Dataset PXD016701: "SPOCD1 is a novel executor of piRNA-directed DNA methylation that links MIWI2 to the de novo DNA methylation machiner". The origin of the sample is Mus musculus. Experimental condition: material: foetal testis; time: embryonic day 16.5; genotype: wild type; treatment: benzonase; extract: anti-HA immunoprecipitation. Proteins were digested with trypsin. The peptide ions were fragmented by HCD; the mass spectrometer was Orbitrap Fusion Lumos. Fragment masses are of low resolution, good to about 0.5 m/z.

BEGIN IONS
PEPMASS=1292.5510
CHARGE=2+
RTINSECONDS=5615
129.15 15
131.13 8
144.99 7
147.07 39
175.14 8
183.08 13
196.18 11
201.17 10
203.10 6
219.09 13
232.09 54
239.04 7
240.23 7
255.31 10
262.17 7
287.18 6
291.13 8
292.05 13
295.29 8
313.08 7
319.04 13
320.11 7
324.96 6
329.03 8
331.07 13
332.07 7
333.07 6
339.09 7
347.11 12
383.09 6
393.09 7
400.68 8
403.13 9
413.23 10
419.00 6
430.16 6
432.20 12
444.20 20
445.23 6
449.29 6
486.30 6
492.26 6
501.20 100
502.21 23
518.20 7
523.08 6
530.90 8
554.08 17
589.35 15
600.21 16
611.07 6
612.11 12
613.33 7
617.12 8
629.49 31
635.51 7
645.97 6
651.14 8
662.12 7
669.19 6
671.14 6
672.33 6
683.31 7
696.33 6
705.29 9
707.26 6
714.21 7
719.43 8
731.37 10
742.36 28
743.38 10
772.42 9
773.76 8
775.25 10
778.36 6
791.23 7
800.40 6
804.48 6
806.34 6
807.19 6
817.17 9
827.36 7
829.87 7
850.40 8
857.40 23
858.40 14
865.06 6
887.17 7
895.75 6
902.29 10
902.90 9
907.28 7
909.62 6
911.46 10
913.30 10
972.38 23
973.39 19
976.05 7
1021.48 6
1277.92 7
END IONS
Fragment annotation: 175.14 y1, 232.09 y2, 287.18 b3, 329.03 y3-H2O, 347.11 y3, 430.16 b4-NH3, 444.20 y4, 445.23 y4 isotope, 486.30 b5-H2O, 501.20 y5, 502.21 y5 isotope, 600.21 b6-NH3, 629.49 y6, 742.36 y7, 743.38 y7 isotope, 806.34 a8, 817.17 b8-NH3, 857.40 y8, 858.40 y8 isotope, 972.38 y9, 973.39 y9 isotope
Possible sequences: {"GQTC(+57.02)GLC(+57.02)GNFNGFAQDDLQGPDGR": "fairly confident"}
Mass error: +0.3 ppm; Matched intensity: 39%; Bond coverage: 10 of 23; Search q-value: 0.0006; Source protein: Kielin/chordin-like protein (Kcp, Q3U492); Observed mass: 2583.087 Da; Stretches of unproven order: G1-T3, C4-Q15